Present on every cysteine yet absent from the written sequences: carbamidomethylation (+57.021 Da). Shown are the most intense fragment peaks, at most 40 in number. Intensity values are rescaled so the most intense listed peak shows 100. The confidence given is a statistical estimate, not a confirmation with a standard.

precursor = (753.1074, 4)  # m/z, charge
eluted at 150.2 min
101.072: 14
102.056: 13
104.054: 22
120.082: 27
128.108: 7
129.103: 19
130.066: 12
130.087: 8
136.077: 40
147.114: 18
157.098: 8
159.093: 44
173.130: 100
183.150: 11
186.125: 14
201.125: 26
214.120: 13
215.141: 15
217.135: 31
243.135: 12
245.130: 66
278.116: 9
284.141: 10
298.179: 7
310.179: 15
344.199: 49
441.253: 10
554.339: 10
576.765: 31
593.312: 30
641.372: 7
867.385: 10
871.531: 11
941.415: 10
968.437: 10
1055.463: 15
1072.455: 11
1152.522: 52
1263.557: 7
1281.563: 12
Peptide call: TVPFVPISGWNGDNMIEPSTNCPWYK
Estimated probability: 90%
Formula: C137H197N33O40S2; Mass error: +5.6 ppm; Explained intensity: 86%; Taxon: Candida albicans; Neutral mass: 3008.400 Da
Ions assigned:
173.130	a(2)
245.130	int. PF
1152.522	y(9)
344.199	int. VPF
159.093	immonium W
136.077	immonium Y
217.135	int. PF-CO
576.765	y(9)(2+)
593.312	y(4)
120.082	immonium F
201.125	b(2)
104.054	immonium M
129.103	y(1)-H2O
147.114	y(1)
1055.463	y(8)
215.141	int. IE-CO
310.179	y(2)
102.056	immonium E
1281.563	y(10)
243.135	int. IE
441.253	int. PFVP
284.141	int. PW
554.339	int. PFVPI
968.437	y(7)
867.385	y(6)
130.087	y(1)-NH3
1263.557	y(10)-H2O
641.372	b(6)
298.179	b(3)

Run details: The biological material was derived from Candida albicans. The protease here was trypsin. Setup: LTQ Orbitrap Elite, HCD.